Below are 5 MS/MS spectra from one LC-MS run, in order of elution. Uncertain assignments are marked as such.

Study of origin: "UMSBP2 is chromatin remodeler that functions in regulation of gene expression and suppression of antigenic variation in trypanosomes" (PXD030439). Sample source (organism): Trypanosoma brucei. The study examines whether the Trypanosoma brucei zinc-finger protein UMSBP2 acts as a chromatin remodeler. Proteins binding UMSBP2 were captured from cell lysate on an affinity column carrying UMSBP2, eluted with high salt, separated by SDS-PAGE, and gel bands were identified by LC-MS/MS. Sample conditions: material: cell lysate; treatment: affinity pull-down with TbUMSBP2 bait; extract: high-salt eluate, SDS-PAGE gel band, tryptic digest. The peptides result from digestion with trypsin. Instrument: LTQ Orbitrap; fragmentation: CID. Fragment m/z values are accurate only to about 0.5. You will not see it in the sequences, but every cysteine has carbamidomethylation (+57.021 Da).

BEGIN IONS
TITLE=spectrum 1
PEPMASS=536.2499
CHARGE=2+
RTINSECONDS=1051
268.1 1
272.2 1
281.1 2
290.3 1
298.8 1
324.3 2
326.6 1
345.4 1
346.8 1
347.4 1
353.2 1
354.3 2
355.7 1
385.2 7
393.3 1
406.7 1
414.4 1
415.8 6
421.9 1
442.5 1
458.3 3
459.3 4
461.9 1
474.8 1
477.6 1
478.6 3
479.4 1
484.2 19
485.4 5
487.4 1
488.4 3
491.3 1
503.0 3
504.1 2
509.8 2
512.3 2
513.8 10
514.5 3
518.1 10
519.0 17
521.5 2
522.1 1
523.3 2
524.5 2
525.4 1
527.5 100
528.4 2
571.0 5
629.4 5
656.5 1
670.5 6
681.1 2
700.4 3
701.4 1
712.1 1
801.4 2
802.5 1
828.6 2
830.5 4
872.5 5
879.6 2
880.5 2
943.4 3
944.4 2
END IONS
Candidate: QLCEGPPDR - favoured, 75%
Matched peaks: 385.2 = b3-17; 415.8 = y7(2+); 484.2 = y4; 485.4 = y4 isotope; 523.3 = y5-18; 527.5 = precursor-18(2+); 670.5 = y6; 830.5 = y7; 943.4 = y8; 944.4 = y8 isotope

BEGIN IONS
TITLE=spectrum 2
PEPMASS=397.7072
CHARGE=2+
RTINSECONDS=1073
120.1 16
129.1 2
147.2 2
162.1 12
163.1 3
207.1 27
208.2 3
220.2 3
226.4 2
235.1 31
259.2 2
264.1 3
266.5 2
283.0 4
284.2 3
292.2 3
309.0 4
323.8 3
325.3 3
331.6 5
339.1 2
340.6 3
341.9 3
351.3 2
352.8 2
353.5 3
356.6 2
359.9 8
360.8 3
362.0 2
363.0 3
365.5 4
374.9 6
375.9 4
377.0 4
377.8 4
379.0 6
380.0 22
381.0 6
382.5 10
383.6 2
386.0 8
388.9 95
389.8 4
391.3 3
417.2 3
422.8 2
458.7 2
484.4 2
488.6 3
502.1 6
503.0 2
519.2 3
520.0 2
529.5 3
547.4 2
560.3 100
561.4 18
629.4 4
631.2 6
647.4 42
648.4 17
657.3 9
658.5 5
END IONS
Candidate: no confident match

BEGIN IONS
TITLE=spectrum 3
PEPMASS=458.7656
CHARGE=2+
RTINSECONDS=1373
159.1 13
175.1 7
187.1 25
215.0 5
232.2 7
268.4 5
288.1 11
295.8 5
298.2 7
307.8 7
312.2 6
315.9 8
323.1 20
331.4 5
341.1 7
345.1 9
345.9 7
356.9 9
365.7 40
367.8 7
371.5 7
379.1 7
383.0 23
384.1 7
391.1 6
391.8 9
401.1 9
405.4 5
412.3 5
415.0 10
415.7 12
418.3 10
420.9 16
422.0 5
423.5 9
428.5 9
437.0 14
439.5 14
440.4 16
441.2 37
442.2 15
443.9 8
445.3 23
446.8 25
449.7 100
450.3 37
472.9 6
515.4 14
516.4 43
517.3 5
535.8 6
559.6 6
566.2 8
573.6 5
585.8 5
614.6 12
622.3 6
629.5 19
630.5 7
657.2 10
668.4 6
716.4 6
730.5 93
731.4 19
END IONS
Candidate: SVTLANVGR - secure, 99%
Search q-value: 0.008
Matched peaks: 159.1 = a2; 175.1 = y1; 187.1 = b2; 232.2 = y2; 288.1 = b3; 331.4 = y3; 365.7 = y7(2+); 445.3 = y4; 449.7 = precursor-18(2+); 516.4 = y5; 517.3 = y5 isotope; 629.5 = y6; 630.5 = y6 isotope; 668.4 = b7-17; 730.5 = y7; 731.4 = y7 isotope

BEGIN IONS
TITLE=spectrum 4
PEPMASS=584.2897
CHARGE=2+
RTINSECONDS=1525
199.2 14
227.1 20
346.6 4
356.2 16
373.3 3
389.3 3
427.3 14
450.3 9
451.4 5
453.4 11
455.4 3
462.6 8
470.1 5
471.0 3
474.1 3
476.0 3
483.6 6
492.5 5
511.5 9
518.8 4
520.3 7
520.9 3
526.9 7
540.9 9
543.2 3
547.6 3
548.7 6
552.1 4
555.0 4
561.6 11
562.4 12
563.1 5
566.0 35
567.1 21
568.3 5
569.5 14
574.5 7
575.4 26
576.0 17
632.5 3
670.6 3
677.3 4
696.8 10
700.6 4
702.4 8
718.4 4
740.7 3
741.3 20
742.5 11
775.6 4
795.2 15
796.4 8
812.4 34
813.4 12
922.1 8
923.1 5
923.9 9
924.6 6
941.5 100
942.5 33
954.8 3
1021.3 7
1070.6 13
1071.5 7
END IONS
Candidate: unassigned

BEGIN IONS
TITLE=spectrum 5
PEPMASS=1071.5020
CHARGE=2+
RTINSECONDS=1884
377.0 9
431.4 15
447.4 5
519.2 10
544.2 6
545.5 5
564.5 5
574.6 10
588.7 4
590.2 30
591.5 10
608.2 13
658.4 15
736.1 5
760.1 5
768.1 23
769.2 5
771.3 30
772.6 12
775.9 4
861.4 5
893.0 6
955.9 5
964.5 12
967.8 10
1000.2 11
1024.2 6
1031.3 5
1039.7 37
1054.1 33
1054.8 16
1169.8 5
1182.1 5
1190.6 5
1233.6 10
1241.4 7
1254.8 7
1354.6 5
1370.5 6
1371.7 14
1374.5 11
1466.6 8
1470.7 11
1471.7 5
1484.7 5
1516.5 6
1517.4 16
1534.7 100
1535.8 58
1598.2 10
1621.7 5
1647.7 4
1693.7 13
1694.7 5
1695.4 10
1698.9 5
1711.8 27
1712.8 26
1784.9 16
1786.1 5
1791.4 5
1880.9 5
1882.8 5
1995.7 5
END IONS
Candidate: no peptide assigned